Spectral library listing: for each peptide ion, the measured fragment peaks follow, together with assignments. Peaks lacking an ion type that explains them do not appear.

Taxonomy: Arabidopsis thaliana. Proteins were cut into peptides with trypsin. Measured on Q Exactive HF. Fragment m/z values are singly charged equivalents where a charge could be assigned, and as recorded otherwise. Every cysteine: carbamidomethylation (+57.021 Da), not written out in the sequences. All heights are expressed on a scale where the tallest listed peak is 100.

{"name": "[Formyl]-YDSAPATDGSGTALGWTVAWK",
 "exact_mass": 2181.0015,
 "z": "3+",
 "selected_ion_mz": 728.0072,
 "moz": [159.092, 164.071, 169.097, 173.092, 192.065, 201.123, 217.081, 244.108, 252.134, 258.124, 270.145, 307.092, 316.166, 333.192, 345.156, 366.129, 376.114, 385.172, 394.125, 404.229, 442.192, 447.151, 458.240, 465.160, 503.298, 529.222, 604.344, 790.424, 847.446, 960.530, 1031.567, 1132.612, 1189.635, 1276.669, 1315.676, 1333.688, 1448.725, 1549.763, 1602.784, 1620.795, 1699.845, 1717.854, 1788.881],
 "height": [9, 3, 10, 1, 2, 1, 1, 1, 1, 1, 8, 25, 2, 17, 1, 8, 100, 14, 19, 16, 2, 38, 1, 6, 8, 4, 12, 11, 46, 18, 10, 4, 8, 4, 2, 9, 3, 4, 2, 2, 21, 46, 3],
 "annotation": ["W immonium", "a1", "internal AP", "internal AT", "b1", "internal TV", "internal TD", "internal GW", "internal PAT-H2O", "internal AW", "internal PAT", "b2", "y2-NH3", "y2", "internal GWT", "a3", "b3-H2O", "internal PATD", "b3", "y3", "internal PATDG", "b4-H2O", "internal LGWT", "b4", "y4", "internal PATDGS", "y5", "y6", "y7", "y8", "y9", "y10", "y11", "y12", "y13-H2O", "y13", "y14", "y15", "y16-H2O", "y16", "y17-H2O", "y17", "y18"]}
How sure: 0.90

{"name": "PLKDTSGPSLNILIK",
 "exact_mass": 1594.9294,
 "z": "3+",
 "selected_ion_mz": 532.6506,
 "moz": [129.102, 130.086, 147.113, 183.149, 211.143, 242.186, 260.196, 339.239, 341.178, 341.218, 350.186, 373.279, 428.245, 433.219, 442.230, 454.264, 486.361, 525.302, 600.410, 612.323, 624.327, 681.359, 693.399, 699.367, 713.498, 749.939, 800.522, 883.441, 897.576, 954.595, 1092.560, 1110.574],
 "height": [50, 30, 38, 28, 10, 9, 24, 3, 4, 16, 4, 15, 4, 20, 9, 5, 9, 5, 37, 11, 7, 4, 16, 32, 24, 14, 62, 12, 100, 9, 7, 19],
 "annotation": ["y1-H2O", "y1-NH3", "y1", "a2", "b2", "y2-H2O", "y2", "b3", "b7-H2O²⁺", "internal LNI", "b7²⁺", "y3", "internal SLNI", "b9-H2O²⁺", "b9²⁺", "b4", "y4", "internal PSLNI", "y5", "b12²⁺", "b6-H2O", "b7-H2O", "y13²⁺", "b7", "y6", "y14²⁺", "y7", "b9", "y8", "y9", "b11-H2O", "b11"]}
How sure: 0.99